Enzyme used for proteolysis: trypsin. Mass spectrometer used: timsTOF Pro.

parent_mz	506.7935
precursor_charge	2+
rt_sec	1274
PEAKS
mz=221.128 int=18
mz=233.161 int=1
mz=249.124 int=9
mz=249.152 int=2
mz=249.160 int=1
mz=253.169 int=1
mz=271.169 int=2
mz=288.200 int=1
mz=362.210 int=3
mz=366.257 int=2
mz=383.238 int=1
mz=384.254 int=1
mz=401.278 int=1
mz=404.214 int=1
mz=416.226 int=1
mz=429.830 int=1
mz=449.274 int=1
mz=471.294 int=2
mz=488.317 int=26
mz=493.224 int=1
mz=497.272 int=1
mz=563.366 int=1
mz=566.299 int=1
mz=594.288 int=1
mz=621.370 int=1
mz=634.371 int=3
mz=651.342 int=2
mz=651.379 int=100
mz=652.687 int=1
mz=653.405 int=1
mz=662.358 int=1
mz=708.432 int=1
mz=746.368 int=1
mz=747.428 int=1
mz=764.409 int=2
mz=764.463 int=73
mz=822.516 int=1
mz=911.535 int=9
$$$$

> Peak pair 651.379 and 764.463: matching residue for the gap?
Observed difference: 113.084. Matching residue: leucine or isoleucine (L/I). Residue mass: 113.084.

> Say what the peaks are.
y2 288.20, y4 488.32, y5 651.38, y6 764.46, y7 911.54, b2 249.12, b3 362.21, y3-NH3 384.25, y4-NH3 471.29, y6-NH3 747.43, b5-H2O 594.29, a2 221.13

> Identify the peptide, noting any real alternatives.
TFIYSLLR - 0.99

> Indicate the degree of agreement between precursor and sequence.
By calculation the m/z is 506.7949, which means an error of -2.8 ppm.

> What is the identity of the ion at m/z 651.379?
Assignment for m/z 651.379: y5, i.e. the last 5 residues (YSLLR), charge 1+.

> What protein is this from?
Nucleoside transporter FUN26 (FUN26, P31381), residues 411 to 418.

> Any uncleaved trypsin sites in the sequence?
There are none.